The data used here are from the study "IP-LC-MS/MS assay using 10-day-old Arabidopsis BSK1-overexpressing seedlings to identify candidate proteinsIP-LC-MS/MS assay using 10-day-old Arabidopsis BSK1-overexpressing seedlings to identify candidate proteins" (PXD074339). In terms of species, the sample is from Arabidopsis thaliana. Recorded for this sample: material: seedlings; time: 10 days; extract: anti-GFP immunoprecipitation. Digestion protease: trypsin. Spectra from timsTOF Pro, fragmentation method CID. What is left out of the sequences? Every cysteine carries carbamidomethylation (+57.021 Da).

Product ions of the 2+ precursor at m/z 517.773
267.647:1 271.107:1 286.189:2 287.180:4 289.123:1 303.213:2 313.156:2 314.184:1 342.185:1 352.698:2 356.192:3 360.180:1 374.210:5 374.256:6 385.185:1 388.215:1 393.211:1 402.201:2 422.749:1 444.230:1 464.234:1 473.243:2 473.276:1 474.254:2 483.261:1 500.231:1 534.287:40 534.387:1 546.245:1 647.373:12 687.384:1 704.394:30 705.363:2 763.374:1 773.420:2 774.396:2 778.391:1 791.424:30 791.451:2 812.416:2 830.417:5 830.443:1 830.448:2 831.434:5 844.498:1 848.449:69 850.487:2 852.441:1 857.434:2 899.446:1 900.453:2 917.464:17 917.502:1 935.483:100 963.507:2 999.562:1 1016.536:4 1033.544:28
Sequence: VSGSGICAKR, probability 0.99
Intensity explained: 76%
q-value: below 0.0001
Order taken from the database: K9-R10
Identified fragments: {"286.189": "y2-NH3", "303.213": "y2", "313.156": "b4-H2O", "352.698": "y6^2", "374.256": "y3", "483.261": "b6-H2O", "534.287": "y4", "647.373": "y5", "704.394": "y6", "773.420": "y7-H2O", "774.396": "y7-NH3", "791.424": "y7", "830.443": "y8-H2O", "848.449": "y8", "917.464": "y9-H2O", "935.483": "y9"}